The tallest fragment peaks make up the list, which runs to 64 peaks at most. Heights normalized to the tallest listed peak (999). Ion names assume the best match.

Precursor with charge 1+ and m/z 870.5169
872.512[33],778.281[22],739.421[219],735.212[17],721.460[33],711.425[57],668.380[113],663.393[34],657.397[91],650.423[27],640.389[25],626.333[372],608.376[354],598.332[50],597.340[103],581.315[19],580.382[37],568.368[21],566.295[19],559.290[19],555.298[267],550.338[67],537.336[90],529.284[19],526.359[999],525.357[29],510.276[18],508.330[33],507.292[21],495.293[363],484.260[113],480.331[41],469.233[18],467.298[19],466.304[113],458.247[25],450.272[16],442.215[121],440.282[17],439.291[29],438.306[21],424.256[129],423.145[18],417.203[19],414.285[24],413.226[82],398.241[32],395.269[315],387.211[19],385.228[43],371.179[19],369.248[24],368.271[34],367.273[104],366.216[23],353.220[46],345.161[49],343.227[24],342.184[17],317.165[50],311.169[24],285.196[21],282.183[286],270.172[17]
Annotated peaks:
PLA internal 282.183
a4 317.165
MPL internal 342.184
b4 345.161
AAMP internal 371.179
PLAL internal 395.269
AMPL internal 413.226
b5 442.215
y5 526.359
b6 555.298
a7 598.332
b7 626.333
y6 657.397
a8 711.425
b8 739.421
Possible identities: {"AAAMPLALL": 0.99}
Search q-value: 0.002 | From protein: GPI-anchor transamidase component PIGT (PIGT, Q969N2) | Position in protein: 2-10 | Residues the ladder does not order: none

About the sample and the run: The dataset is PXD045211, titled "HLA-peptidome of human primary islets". The biological source of the sample is Homo sapiens. The sample: material: pancreatic islets; clinical group: non-diabetic donor; treatment: none (untreated); extract: HLA class I-bound peptides (W6/32 immunoprecipitation). Undigested sample; no protease applied. The instrument was timsTOF SCP.